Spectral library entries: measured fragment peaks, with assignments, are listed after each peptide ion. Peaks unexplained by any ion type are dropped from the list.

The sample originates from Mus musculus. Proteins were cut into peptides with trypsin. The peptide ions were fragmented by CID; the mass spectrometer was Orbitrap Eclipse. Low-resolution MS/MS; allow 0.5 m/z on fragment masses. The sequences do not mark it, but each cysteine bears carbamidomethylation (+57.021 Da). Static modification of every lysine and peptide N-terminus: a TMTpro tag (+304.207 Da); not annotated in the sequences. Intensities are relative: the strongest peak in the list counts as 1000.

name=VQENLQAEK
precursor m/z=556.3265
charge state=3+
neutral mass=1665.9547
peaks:
326.2=21 y3++; 381.4=96 y4-H2O++; 388.3=97 b4++; 390.3=126 y4++; 404.3=37 b1; 444.8=465 b5++; 446.8=58 y5++; 451.4=360 y1; 452.4=20 y1 13C; 508.8=329 b6++
532.4=37 b2; 535.8=82 b7-H2O++ or b7-NH3++; 544.5=1000 b7++; 580.4=445 y2; 608.8=237 b8++; 651.5=418 y3; 661.3=29 b3; 775.4=135 b4; 776.4=28 b4 13C; 779.5=110 y4
888.5=158 b5; 889.4=20 b5 13C
END
Reliability: confident, 99%

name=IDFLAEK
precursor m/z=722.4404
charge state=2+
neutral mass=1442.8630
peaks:
390.3=117 a1; 418.4=270 b1; 451.4=375 y1; 533.5=737 b2; 580.2=326 y2; 651.6=553 y3; 680.4=320 b3; 713.4=270 p-H2O++; 764.5=278 y4; 765.5=85 y4 13C
793.6=343 b4; 794.5=55 b4 13C; 864.6=352 b5; 911.6=1000 y5; 912.7=59 y5 13C; 993.5=438 b6; 994.4=60 b6 13C; 1026.6=741 y6
END
Reliability: confident, 99%

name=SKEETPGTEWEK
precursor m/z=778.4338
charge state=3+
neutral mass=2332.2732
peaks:
451.4=373 y1; 477.4=184 b3++; 541.8=483 b4++; 575.8=446 y7++; 580.3=326 y2; 581.5=86 y2 13C; 592.2=1000 b5++; 669.5=189 b7++; 719.8=221 b8++; 766.5=992 y3
877.5=516 b10++ or y4-H2O; 895.5=223 y4; 942.0=688 b11++; 1082.5=209 b4; 1150.6=923 y7; 1151.6=166 y7 13C; 1183.6=504 b5; 1184.6=105 b5 13C; 1251.5=275 y8
END
Reliability: confident, 99%

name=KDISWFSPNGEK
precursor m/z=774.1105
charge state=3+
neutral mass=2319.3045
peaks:
425.0=143 y5++; 427.0=372 b2++; 451.4=169 y1; 468.5=84 y6++; 483.5=79 b3++; 527.1=173 b4++; 580.3=49 y2; 620.1=369 b5++; 637.6=143 y3; 693.7=1000 b6++
727.8=198 b7-H2O++; 736.9=844 b7++; 751.5=74 y4; 831.5=72 y5-NH3; 832.3=37 y5-NH3 13C; 842.6=50 b9++; 848.4=715 y5; 849.6=427 y5 13C; 935.5=498 y6 or b11++; 1268.7=51 y8
1355.6=62 y9; 1385.7=69 b6; 1386.8=49 b6 13C; 1472.8=75 b7; 1473.8=69 b7 13C
END
Reliability: confident, 99%